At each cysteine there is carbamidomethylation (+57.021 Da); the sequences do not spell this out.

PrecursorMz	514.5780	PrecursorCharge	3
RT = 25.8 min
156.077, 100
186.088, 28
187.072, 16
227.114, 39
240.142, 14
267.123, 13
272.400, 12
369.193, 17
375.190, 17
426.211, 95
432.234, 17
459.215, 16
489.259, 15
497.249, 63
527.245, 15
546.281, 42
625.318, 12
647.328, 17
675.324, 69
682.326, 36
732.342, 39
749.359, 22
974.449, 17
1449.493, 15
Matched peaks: y1 156.077, int. GQ 186.088, int. GE 187.072, y2 227.114, y4 369.193, y5 426.211, b3 432.234, b9 2+ 459.215, b4 489.259, y6 497.249, y13 2+ 527.245, b5 546.281, y8 625.318, a6 647.328, b6 675.324, y9 682.326, b7 732.342, b10 974.449
Putative peptide: RQFGGEGQGGAAGAAAH (99%)
Elemental formula: C63H96N24O22
Calculated monoisotopic mass: 1540.7131 Da
Precursor error: -0.6 ppm
Bonds covered: 13 of 16
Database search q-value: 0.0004
From protein: Small ribosomal subunit protein eS17 (BV898_04849, A0A1W0X0V8)
Residues: 145-161
Species: Hypsibius exemplaris
Measured neutral mass: 1540.712 Da
Residues the ladder does not order: R1-F3

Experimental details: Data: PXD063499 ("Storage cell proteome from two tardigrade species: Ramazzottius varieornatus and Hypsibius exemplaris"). Species listed for the study: Ramazzottius varieornatus and Hypsibius exemplaris. Experimental condition: material: storage cells; treatment: starved 48 h. The protein sample was treated with trypsin for digestion. Which instrument and fragmentation? Orbitrap Exploris 480 and HCD.